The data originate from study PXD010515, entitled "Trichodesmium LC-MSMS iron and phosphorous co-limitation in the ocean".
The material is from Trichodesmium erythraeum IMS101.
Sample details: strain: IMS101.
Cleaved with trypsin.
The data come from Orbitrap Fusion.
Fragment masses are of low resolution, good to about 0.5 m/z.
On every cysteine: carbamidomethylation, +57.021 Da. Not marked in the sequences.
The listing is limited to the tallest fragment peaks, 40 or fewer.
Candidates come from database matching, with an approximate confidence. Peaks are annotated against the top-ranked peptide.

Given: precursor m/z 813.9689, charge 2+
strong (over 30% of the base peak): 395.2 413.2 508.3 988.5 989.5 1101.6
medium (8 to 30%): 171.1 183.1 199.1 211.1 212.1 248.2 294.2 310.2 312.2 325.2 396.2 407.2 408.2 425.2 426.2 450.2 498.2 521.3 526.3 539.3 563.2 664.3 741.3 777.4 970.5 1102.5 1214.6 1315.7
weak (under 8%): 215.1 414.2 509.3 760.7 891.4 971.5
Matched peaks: a2 at 171.1 | b2 at 199.1 | y2 at 248.2 | b3-H2O at 294.2 | b3 at 312.2 | b4-H2O at 395.2 | b4-H2O 13C at 396.2 | b4 at 413.2 | b4 13C at 414.2 | y4 at 450.2 | a5 at 498.2 | b5-H2O at 508.3 | b5 at 526.3 | y5 at 563.2 | y6 at 664.3 | y7 at 777.4 | y8 at 891.4 | y9-H2O at 970.5 | y9 at 988.5 | y9 13C at 989.5 | y10 at 1101.6 | y10 13C at 1102.5 | y11 at 1214.6 | y12 at 1315.7
Top hit: TPITIIPNITISDTK [99%]
Elemental formula: C73H127N17O24
Theoretical neutral mass: 1625.9240 Da
Precursor mass error: -0.5 ppm
Explained intensity: 73%
Residues whose order the peaks leave open: T1-P2, S12-D13, T14-K15